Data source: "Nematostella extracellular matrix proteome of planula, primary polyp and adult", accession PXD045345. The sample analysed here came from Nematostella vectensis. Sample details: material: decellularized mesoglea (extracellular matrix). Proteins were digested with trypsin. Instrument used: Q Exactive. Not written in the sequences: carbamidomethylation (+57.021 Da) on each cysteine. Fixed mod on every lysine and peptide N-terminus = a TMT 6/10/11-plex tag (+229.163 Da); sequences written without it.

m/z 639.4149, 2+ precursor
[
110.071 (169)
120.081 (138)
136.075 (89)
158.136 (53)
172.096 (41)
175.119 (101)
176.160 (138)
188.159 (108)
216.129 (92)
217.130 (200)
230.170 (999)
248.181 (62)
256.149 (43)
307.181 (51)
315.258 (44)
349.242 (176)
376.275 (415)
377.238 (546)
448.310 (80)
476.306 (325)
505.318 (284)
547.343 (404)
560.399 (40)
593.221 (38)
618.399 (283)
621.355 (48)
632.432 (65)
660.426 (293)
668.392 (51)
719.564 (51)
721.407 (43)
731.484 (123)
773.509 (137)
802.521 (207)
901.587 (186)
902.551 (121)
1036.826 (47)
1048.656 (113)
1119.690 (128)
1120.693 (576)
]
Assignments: 376.28 y1+ | 505.32 y2+ | 618.40 y3+ | 731.48 y4+ | 802.52 y5+ | 901.59 y6+ | 377.24 b1+ | 476.31 b2+ | 547.34 b3+ | 660.43 b4+ | 773.51 b5+ | 902.55 b6+ | 349.24 a1+ | 448.31 a2+ | 632.43 a4+ | 120.08 imm(F) | 230.17 cleaved tag
Proposed peptide: FVAIIEK
Confidence: 99%
Mass error: -0.6 ppm; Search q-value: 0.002; Neutral mass: 1276.815 Da; Order not fixed by the main ion series: none